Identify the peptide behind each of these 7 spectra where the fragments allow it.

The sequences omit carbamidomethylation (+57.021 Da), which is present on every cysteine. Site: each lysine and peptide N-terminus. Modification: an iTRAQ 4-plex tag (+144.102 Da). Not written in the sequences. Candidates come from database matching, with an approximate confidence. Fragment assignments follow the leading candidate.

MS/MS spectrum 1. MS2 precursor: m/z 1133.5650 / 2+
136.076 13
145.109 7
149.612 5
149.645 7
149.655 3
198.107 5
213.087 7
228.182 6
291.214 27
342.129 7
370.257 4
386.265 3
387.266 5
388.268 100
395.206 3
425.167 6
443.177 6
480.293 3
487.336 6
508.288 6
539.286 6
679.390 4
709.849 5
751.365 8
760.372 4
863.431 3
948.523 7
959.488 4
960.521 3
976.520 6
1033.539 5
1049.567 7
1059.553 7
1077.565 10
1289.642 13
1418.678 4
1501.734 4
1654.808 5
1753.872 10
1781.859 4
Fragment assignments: none
Call: no confident match

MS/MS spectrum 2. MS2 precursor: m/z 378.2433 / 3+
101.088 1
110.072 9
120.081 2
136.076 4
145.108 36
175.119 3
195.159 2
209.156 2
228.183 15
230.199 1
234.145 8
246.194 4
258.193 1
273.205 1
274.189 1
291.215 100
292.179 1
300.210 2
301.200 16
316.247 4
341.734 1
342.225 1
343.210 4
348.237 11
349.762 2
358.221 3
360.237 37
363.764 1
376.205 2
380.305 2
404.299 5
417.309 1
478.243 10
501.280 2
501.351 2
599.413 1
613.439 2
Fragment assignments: 291.215 is y1+ +K, 404.299 is y2+ +L, 501.351 is y3+ +P, 258.193 is b1+ +L, 273.205 is y1-H2O+, 274.189 is y1-NH3+, 501.280 is b4-H2O+, 230.199 is a1+, 145.108 is cleaved tag
Call: LSSSLPLK
Reliability: 55%
Not ruled out: something unlisted, probability 45%

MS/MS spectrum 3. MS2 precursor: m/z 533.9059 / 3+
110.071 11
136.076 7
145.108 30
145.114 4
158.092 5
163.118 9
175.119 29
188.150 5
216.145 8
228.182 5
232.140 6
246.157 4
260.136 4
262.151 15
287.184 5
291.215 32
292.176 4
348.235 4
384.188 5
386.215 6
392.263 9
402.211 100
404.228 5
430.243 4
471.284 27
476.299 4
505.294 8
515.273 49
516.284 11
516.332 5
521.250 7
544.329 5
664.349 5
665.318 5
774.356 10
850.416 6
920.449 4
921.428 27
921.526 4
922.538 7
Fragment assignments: none
Call: unassigned

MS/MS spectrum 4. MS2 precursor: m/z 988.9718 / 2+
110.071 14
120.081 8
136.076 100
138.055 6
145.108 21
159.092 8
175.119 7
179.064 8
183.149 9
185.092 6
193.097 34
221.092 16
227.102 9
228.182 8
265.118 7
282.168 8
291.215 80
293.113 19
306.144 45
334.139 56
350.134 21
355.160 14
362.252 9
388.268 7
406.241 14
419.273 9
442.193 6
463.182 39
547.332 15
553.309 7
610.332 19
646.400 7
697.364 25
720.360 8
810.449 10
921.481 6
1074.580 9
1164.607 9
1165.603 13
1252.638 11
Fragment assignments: none
Call: no confident match

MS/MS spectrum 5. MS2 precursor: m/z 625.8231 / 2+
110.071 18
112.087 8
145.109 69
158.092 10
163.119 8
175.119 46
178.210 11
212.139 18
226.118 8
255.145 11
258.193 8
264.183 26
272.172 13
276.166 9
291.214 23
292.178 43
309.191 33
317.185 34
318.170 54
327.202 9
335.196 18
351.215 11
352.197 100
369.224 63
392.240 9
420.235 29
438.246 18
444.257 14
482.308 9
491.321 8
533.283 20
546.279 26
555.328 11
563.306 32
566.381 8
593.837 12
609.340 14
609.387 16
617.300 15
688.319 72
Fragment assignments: none
Call: not identified

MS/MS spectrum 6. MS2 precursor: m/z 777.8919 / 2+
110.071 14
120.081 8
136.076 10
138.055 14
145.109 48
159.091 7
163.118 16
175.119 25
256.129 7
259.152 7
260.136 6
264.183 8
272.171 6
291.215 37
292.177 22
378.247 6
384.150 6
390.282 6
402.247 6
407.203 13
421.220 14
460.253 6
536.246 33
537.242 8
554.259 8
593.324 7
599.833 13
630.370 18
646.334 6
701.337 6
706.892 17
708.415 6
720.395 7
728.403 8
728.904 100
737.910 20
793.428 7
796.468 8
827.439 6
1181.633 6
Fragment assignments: 291.215 is y1+ +K, 378.247 is y2+ +S, 159.091 is imm W, 145.109 is cleaved tag
Call: CDVETLEWSK
Reliability: 25%
Not ruled out: FDEYGGTGRPRR, probability 5%; something unlisted, probability 70%

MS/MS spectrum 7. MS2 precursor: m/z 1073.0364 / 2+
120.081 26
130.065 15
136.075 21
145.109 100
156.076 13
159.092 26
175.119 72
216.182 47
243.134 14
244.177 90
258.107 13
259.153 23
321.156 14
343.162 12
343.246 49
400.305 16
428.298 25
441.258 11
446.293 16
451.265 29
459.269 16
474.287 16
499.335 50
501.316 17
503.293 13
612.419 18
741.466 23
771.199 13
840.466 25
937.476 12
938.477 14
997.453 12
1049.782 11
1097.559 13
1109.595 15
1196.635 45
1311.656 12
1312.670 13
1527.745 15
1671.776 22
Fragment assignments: none
Call: no confident match

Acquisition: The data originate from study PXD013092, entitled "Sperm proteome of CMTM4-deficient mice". Origin (species): Mus musculus. Sample conditions: material: sperm; itraq mix: Cmtm4 knockout and wild type. The protein sample was treated with trypsin for digestion. Run on Q Exactive.